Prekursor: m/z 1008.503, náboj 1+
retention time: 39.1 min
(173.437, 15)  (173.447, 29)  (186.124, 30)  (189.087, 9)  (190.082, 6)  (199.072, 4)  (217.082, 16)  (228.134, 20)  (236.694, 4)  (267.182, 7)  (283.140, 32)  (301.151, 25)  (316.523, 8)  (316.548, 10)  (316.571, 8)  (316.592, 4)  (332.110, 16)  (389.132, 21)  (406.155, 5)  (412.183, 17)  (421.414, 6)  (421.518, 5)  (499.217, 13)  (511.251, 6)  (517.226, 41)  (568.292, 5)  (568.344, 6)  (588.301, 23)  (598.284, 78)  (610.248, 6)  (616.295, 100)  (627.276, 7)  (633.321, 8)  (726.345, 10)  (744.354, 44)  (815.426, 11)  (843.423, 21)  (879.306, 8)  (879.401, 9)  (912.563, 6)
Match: SEDGKVQVF - very strong, 99%
Modified residues: none; Elemental formula: C44H69N11O16; Share of listed intensity explained: 69%; Bond coverage: 7 of 8; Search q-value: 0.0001; Source protein: Vacuolar protein sorting-associated protein 41 homolog (VPS41, P49754); Protein positions: 103-111; Organism: Homo sapiens; Observed mass: 1007.496 Da; Order taken from the database: S1-E2
Interpreted peaks: 217.082 b2; 332.110 b3; 389.132 b4; 517.226 b5; 616.295 b6; 744.354 b7; 843.423 b8; 499.217 b5-H2O; 598.284 b6-H2O; 726.345 b7-H2O; 189.087 a2; 588.301 a6; 815.426 a8; 186.124 internal GK; 228.134 internal VQ; 301.151 internal DGK

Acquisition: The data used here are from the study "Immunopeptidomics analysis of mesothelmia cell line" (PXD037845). Sample source (organism): Homo sapiens. Cryomilled cells lysed in IGEPAL buffer; HLA-I complexes captured with W6/32 antibody, eluted with 10% acetic acid, RP-HPLC fractionated into 48 fractions concatenated to 10; nanoLC C18 Orbitrap Fusion DDA, HCD, no enzyme. These are peptides measured without any protease digest. Mass spectrometer used: Orbitrap Fusion.